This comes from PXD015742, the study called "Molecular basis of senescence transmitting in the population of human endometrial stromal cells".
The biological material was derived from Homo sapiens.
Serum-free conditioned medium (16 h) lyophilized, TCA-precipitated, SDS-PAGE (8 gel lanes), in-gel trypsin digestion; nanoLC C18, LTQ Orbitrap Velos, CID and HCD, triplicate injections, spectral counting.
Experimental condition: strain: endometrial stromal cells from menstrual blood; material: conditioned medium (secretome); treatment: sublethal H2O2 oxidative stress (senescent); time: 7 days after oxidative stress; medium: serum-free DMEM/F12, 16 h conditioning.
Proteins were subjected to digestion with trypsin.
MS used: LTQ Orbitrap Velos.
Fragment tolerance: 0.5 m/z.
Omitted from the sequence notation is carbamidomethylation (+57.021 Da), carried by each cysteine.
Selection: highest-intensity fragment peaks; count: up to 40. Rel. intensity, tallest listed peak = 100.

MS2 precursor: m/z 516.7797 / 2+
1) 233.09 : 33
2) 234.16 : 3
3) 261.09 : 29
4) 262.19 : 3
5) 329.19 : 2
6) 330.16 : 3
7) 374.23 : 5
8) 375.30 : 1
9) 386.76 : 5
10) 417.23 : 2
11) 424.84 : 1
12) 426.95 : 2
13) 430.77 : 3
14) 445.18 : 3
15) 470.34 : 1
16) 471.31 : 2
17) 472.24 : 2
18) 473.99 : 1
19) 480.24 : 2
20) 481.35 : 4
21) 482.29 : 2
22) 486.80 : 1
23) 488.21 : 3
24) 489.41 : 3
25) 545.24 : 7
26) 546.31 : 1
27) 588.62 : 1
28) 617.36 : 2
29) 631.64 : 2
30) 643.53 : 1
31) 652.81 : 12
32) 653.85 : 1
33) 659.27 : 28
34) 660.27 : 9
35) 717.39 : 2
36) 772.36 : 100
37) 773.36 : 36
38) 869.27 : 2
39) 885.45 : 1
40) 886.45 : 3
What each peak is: 233.09 -> a2, 261.09 -> b2 or y2, 659.27 -> b5 or y5, 772.36 -> y6 or b6
Putative IDs: {"EMLERLNK": 0.90}
Mods: none
Calculated monoisotopic mass: 1031.5434 Da
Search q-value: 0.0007